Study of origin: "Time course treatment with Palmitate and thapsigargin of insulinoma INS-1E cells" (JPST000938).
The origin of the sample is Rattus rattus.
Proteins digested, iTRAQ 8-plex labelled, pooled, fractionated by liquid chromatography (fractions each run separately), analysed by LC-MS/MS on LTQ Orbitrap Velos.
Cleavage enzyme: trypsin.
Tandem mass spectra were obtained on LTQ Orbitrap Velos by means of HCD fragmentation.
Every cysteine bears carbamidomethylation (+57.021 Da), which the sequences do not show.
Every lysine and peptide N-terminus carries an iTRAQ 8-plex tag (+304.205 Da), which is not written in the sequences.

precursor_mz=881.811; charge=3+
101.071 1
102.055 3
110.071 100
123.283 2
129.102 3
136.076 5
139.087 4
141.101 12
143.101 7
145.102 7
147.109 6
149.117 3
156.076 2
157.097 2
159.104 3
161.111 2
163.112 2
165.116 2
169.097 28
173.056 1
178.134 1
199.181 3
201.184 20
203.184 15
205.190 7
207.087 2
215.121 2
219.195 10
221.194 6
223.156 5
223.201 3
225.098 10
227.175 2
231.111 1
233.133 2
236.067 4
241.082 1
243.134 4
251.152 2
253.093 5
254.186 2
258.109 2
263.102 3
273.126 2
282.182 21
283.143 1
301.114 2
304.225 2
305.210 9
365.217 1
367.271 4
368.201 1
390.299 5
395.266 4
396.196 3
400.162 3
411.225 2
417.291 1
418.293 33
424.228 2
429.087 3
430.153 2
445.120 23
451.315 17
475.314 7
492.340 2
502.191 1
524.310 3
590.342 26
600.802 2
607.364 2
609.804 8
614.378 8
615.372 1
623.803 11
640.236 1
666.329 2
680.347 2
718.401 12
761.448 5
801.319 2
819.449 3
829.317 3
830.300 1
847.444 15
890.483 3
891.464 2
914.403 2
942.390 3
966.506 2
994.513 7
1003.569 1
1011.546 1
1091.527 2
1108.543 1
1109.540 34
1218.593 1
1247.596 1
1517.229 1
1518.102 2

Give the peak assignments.
imm. Q 101.071
imm. E 102.055
imm. H 110.071
imm. Y 136.076
int. PA-CO 141.101
int. PA 169.097
int. GD 173.056
int. LL-CO 199.181
int. HL-CO 223.156
int. DH-CO 225.098
int. LL 227.175
int. LE 243.134
int. HL 251.152
int. DH 253.093
int. QE 258.109
int. FD 263.102
int. LPA 282.182
int. GDQ 301.114
cleaved tag 305.210
a1 390.299
int. LPAL 395.266
int. FDH 400.162
b1 418.293
int. GDQE 430.153
y1 451.315
b2 475.314
int. PALLE 524.310
b3 590.342
y2 614.378
y2 iso1 615.372
b8^2 623.803
b9^2 680.347
b4 718.401
y3 761.448
a5 819.449
b5 847.444
y4 890.483
a6 966.506
b6 994.513
y5 1003.569
b7-H2O 1091.527
b7 1109.540

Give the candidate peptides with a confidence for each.
IGDQEFDHLPALLEFYK
Reliability: 99%

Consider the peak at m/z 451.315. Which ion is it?
The peak at m/z 451.315 belongs to y1, i.e. the last residue (K), charge 1+.

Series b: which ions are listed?
b1, b2, b3, b4, b5, b6, b7, b8 and b9.

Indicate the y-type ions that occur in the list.
y1, y2, y3, y4 and y5.

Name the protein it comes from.
Crk-like protein (Crkl, Q5U2U2, Rattus norvegicus), residues 73 to 89.